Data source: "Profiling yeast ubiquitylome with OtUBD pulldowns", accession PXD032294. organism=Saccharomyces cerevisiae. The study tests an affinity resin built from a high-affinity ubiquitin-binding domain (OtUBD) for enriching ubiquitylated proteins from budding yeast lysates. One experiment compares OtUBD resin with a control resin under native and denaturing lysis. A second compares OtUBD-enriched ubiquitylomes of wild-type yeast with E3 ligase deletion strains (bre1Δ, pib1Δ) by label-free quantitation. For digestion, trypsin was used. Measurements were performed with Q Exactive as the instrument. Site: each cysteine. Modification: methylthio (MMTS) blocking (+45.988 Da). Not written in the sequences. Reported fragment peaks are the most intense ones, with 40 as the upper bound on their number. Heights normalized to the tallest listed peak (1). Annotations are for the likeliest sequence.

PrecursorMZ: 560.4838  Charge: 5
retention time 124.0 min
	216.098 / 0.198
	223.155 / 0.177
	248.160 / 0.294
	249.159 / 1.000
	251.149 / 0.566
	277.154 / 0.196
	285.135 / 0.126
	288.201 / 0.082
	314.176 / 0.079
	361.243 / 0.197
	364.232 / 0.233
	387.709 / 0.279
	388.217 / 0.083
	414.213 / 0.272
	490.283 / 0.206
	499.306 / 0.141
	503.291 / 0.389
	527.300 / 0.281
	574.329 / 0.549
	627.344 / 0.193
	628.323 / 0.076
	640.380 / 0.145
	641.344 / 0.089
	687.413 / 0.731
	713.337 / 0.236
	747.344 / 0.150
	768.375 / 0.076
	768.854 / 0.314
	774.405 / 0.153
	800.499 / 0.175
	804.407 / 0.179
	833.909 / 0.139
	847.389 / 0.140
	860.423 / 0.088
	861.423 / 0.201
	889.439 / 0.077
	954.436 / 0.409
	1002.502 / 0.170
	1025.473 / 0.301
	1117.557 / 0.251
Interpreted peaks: {"y2": 248.16, "y3": 361.24, "y4": 490.28, "y5": 627.34, "y5++": 314.18, "y6": 774.41, "y6++": 387.71, "y7": 889.44, "y9": 1117.56, "y12++": 713.34, "y14++": 833.91, "b2": 277.15, "b4": 527.30, "b5": 640.38, "y13-NH3++": 768.85, "a2": 249.16, "int(NT)": 216.10, "int(LH-CO)": 223.16, "int(LH)": 251.15, "int(FH)": 285.14, "int(LHL)": 364.23, "int(YLH)": 414.21}
Matches:
1. LYLHLYNTNLQNGHDLDFHELTK [99%]
Mass error: +0.1 ppm | Matched intensity: 58% | Residues whose order the peaks leave open: L1-Y2, L3-H4, Y6-N9, L10-Q11, N12-H14, D15-L16, T22-K23